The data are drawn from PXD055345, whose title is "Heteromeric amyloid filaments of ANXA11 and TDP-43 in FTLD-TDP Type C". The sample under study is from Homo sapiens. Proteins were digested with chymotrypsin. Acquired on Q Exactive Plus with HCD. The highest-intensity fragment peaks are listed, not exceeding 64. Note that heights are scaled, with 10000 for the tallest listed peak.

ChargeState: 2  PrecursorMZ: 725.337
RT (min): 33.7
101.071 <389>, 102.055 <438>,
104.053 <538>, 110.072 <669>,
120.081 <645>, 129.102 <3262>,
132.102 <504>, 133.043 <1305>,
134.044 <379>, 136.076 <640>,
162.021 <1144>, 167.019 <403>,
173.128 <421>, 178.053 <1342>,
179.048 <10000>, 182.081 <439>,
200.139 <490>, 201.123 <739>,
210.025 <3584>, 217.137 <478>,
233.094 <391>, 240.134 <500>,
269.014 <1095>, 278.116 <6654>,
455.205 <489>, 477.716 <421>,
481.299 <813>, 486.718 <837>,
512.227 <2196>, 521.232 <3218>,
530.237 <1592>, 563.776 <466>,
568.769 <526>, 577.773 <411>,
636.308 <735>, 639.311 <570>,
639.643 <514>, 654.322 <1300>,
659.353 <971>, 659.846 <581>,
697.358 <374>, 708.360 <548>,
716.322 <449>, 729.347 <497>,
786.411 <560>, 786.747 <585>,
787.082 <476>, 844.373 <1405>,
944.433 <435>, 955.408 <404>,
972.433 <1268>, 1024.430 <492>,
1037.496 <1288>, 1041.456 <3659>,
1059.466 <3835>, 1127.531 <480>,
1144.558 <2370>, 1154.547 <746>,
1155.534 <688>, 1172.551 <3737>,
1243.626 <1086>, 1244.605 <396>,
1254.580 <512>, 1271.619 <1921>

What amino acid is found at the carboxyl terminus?
Cysteine, C.

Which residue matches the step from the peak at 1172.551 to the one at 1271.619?
Subtraction gives 99.068, which matches the residue mass of valine (V) (99.068).

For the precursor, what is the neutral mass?
First m/z − 1.00728, then × 2: 1448.659 Da.

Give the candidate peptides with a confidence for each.
- QVTREDDGASIVC[+57.0215], 0.99

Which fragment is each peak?
101.071 (a1), 102.055 (Imm-E), 133.043 (Imm-C(cam)), 173.128 (internal-VT-28), 179.048 (y1), 200.139 (a2), 201.123 (internal-VT), 278.116 (y2), 477.716 (b9-18^2+), 486.718 (b9^2+), 521.232 (b10-18^2+), 530.237 (b10^2+), 577.773 (b11-18^2+), 636.308 (b12^2+), 716.322 (prec-18^2+), 729.347 (b6), 844.373 (b7), 944.433 (a9), 955.408 (b9-17), 972.433 (b9), 1041.456 (b10-18), 1059.466 (b10), 1144.558 (a11), 1154.547 (b11-18), 1155.534 (b11-17), 1172.551 (b11), 1243.626 (a12), 1254.580 (b12-17), 1271.619 (b12)

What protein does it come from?
Cell adhesion molecule 3 (CADM3, Q8N126), residues 197 to 209.

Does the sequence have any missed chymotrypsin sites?
None present.

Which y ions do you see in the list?
y1 and y2.

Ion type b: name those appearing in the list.
b6, b7, b9, b10, b11 and b12.